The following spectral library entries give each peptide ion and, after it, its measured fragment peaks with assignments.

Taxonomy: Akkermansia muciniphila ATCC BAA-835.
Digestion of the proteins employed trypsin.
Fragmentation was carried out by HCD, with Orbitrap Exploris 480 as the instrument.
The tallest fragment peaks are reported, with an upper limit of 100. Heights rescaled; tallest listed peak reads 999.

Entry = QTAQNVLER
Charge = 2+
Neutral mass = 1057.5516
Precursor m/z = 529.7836
m/z | abundance | annotation
--- | --- | ---
828.458 | 999 | 
129.102 | 710 | 
600.346 | 567 | 
713.431 | 326 | 
520.780 | 268 | precursor-H2O++
499.299 | 227 | 
230.150 | 209 | 
345.177 | 198 | 
478.780 | 156 | 
175.119 | 151 | y1
630.359 | 122 | y5
755.414 | 97 | 
507.297 | 96 | 
173.092 | 80 | 
443.267 | 78 | 
417.248 | 78 | y3
772.447 | 77 | 
255.145 | 76 | 
458.261 | 64 | 
212.139 | 63 | 
385.206 | 62 | 
758.416 | 60 | y6
520.304 | 58 | 
286.685 | 55 | 
684.381 | 54 | 
883.495 | 51 | 
572.361 | 49 | 
327.166 | 48 | 
555.337 | 47 | 
272.170 | 44 | 
145.097 | 44 | 
185.127 | 43 | 
286.176 | 43 | 
272.126 | 41 | 
516.314 | 39 | y4
701.405 | 36 | 
442.276 | 36 | 
304.162 | 33 | y2
741.392 | 32 | y6-NH3
101.071 | 32 | a1
930.502 | 31 | y8
868.497 | 31 | 
811.435 | 30 | y7-H2O
357.213 | 29 | 
430.265 | 28 | 
512.274 | 28 | 
301.150 | 27 | b3
212.103 | 26 | b2-H2O
901.511 | 25 | 
556.331 | 24 | 
266.114 | 24 | 
186.124 | 23 | 
511.775 | 23 | 
885.521 | 22 | 
470.267 | 22 | 
616.341 | 20 | 
112.087 | 20 | imm. R-NH3
598.325 | 19 | 
386.726 | 19 | 
226.117 | 18 | 
184.108 | 18 | 
283.141 | 18 | b3-H2O
759.408 | 17 | 
185.092 | 17 | 
199.107 | 16 | 
230.119 | 16 | 
200.104 | 16 | 
541.295 | 16 | 
559.311 | 16 | 
195.112 | 16 | 
402.257 | 15 | 
812.426 | 15 | y7-NH3
794.435 | 15 | 
483.769 | 15 | 
434.753 | 15 | 
202.120 | 15 | a2
810.447 | 15 | 
213.123 | 14 | 
712.406 | 14 | 
140.070 | 14 | 
465.779 | 14 | 
613.328 | 14 | y5-NH3
139.087 | 14 | 
786.441 | 13 | 
428.219 | 13 | 
624.325 | 13 | 
244.130 | 13 | 
939.530 | 13 | 
440.252 | 12 | 
110.071 | 12 | 
557.287 | 12 | 
423.221 | 12 | 
418.242 | 12 | 
683.384 | 11 | 
129.067 | 11 | 
397.734 | 11 | 
833.413 | 11 | 
625.300 | 11 | b6-NH3
956.542 | 11 | 
446.223 | 11 | 
Confidence in the match: 0.99

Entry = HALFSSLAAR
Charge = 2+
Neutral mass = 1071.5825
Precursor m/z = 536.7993
m/z | abundance | annotation
--- | --- | ---
864.495 | 999 | y8
209.104 | 723 | b2
110.071 | 710 | imm. H
935.532 | 630 | y9
751.410 | 503 | y7
129.102 | 487 | 
488.284 | 334 | 
602.370 | 316 | 
181.108 | 292 | a2
604.348 | 279 | 
601.366 | 272 | 
175.119 | 242 | y1
877.461 | 228 | 
136.076 | 225 | 
873.532 | 209 | 
304.177 | 207 | b3-H2O
375.199 | 165 | 
530.307 | 164 | 
440.299 | 149 | 
586.255 | 135 | 
527.794 | 132 | precursor-H2O++
171.149 | 124 | 
322.188 | 117 | b3
560.325 | 106 | 
661.389 | 95 | 
876.462 | 95 | 
551.321 | 94 | 
662.381 | 90 | 
530.640 | 88 | 
226.119 | 84 | 
120.081 | 74 | imm. F
660.384 | 72 | 
826.497 | 72 | 
605.360 | 72 | 
762.433 | 70 | 
147.113 | 69 | 
550.819 | 68 | 
559.825 | 67 | 
846.492 | 66 | y8-H2O
743.426 | 64 | 
845.494 | 63 | 
699.333 | 60 | 
730.468 | 56 | 
925.566 | 52 | 
1006.554 | 50 | 
972.619 | 49 | 
244.131 | 49 | 
1004.562 | 49 | 
897.568 | 47 | 
718.913 | 45 | 
486.804 | 45 | 
894.490 | 44 | 
327.214 | 44 | 
130.087 | 44 | 
517.309 | 43 | y5
827.482 | 42 | 
734.437 | 42 | 
729.465 | 41 | 
745.433 | 41 | 
859.437 | 41 | 
718.412 | 40 | 
844.500 | 39 | 
576.370 | 36 | 
761.426 | 36 | 
469.256 | 35 | b4
199.144 | 35 | 
412.304 | 34 | 
717.408 | 33 | 
138.067 | 32 | 
1003.567 | 31 | 
365.735 | 31 | 
731.480 | 31 | 
158.093 | 31 | y1-NH3
723.333 | 31 | 
747.403 | 30 | 
157.134 | 30 | 
612.306 | 29 | 
171.113 | 29 | 
112.087 | 28 | imm. R-NH3
442.305 | 28 | 
580.834 | 28 | 
636.300 | 27 | 
575.372 | 27 | 
725.402 | 27 | 
697.841 | 26 | 
754.427 | 26 | 
530.971 | 26 | 
358.169 | 26 | 
199.181 | 26 | 
143.119 | 25 | 
104.054 | 25 | 
635.298 | 25 | 
945.519 | 24 | 
546.328 | 24 | 
372.219 | 24 | 
727.427 | 24 | 
584.331 | 24 | 
926.581 | 24 | 
733.436 | 24 | 
524.639 | 23 | 
Confidence in the match: 0.99

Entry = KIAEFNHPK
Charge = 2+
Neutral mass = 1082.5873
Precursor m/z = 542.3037
m/z | abundance | annotation
--- | --- | ---
244.165 | 999 | y2
313.169 | 929 | 
525.322 | 860 | 
312.167 | 816 | 
129.102 | 641 | y1-H2O
842.416 | 568 | y7
315.203 | 412 | 
358.209 | 374 | 
110.071 | 290 | imm. H
255.145 | 283 | 
507.317 | 279 | 
955.502 | 201 | y8
341.184 | 184 | 
524.333 | 179 | 
426.255 | 179 | 
175.120 | 170 | 
514.311 | 151 | 
534.296 | 149 | 
647.088 | 144 | 
147.113 | 135 | y1
429.246 | 129 | 
226.155 | 117 | y2-H2O
197.165 | 116 | 
500.326 | 107 | 
646.839 | 106 | 
771.371 | 104 | y6
299.174 | 99 | 
508.291 | 99 | 
135.592 | 99 | 
599.253 | 97 | 
857.492 | 91 | 
330.198 | 89 | 
533.789 | 86 | precursor-NH3++
571.262 | 85 | 
272.174 | 85 | 
637.344 | 81 | 
169.134 | 77 | 
269.161 | 69 | 
443.280 | 66 | 
112.087 | 66 | 
506.336 | 63 | 
129.114 | 63 | 
840.443 | 61 | b7
201.123 | 60 | 
412.222 | 59 | 
211.145 | 59 | 
841.422 | 58 | 
157.108 | 58 | 
101.108 | 58 | a1
756.457 | 55 | 
215.115 | 54 | 
130.086 | 53 | y1-NH3
716.353 | 53 | 
684.347 | 53 | 
127.087 | 51 | 
135.581 | 50 | 
395.202 | 50 | 
254.153 | 46 | 
155.119 | 44 | 
280.829 | 42 | 
1079.488 | 42 | 
Confidence in the match: 0.95